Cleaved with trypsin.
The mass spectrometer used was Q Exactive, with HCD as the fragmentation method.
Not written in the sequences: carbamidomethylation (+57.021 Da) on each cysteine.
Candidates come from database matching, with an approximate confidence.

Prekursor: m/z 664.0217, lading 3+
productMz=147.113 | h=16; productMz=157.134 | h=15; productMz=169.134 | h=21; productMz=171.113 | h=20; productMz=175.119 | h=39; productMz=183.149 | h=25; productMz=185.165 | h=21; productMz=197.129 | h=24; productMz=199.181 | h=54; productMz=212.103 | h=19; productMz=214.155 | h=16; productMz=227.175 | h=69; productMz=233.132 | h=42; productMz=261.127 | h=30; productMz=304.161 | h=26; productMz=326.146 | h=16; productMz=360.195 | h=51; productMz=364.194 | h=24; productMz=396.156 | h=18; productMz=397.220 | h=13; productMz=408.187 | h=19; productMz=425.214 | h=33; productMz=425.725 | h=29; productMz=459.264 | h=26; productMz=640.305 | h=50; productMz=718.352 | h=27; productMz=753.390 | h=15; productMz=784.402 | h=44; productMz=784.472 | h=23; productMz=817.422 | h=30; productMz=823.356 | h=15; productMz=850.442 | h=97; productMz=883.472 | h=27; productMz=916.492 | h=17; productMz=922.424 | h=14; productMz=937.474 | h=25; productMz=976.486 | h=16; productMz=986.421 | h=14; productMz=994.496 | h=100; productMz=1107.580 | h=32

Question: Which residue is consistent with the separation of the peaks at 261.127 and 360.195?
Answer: It works out to 99.068, which fits valine (V) (residue mass 99.068).

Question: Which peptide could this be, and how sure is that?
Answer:
#1 M(+15.99)IVVPNGGVIGSPITNYSR | very strong

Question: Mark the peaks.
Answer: 171.113 = internal-IG, 175.119 = y1, 197.129 = b2-CH4SO, 212.103 = internal-PN, 233.132 = a2, 261.127 = b2, 326.146 = internal-PNGG, 360.195 = b3, 408.187 = y3-NH3, 425.214 = y3, 425.725 = y7++, 459.264 = b4, 640.305 = y5, 753.390 = y6, 784.402 = b8, 850.442 = y7, 883.472 = b9, 937.474 = y8, 976.486 = y9-H2O, 994.496 = y9, 1107.580 = y10